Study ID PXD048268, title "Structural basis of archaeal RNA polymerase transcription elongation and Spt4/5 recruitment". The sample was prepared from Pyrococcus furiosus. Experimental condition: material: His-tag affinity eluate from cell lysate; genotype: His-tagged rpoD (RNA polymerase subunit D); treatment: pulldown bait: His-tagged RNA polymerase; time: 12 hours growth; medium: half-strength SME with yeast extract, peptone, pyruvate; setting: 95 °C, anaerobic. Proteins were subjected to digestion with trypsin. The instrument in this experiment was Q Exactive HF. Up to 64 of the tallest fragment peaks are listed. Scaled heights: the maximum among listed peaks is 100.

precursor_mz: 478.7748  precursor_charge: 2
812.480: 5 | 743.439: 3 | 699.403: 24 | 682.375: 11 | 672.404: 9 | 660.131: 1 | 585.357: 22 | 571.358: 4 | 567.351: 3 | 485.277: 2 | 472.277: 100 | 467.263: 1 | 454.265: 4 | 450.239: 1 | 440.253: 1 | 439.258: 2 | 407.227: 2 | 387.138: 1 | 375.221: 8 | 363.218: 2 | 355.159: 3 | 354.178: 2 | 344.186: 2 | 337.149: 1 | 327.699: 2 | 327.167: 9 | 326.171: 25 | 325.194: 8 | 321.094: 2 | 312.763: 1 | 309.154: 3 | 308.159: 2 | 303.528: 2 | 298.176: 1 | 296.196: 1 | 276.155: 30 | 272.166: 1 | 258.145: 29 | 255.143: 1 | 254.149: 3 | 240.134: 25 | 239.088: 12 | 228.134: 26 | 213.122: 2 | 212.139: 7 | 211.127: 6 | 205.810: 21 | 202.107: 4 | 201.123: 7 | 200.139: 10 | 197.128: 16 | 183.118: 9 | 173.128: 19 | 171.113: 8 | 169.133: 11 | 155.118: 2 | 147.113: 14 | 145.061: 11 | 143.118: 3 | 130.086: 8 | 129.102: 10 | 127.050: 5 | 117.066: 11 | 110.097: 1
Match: GSLNLPVEK
Est. probability: 99%
Formula: C42H73N11O14; Calculated mass: 955.5338 Da; Error: +1.3 ppm; Explained intensity: 76%; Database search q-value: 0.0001; Taxon: Pyrococcus furiosus; Order taken from the database: G1-S2
Assignments:
147.113 y1
276.155 y2
375.221 y3
472.277 y4
585.357 y5
699.403 y6
812.480 y7
145.061 b2
258.145 b3
485.277 b5
129.102 y1-H2O
130.086 y1-NH3
454.265 y4-H2O
567.351 y5-H2O
682.375 y6-NH3
127.050 b2-H2O
240.134 b3-H2O
354.178 b4-H2O
355.159 b4-NH3
467.263 b5-H2O
117.066 a2
169.133 int PV-CO
173.128 int SL-CO
197.128 int PV
200.139 int LN-CO
201.123 int SL
228.134 int LN
308.159 int PVE-H2O
326.171 int PVE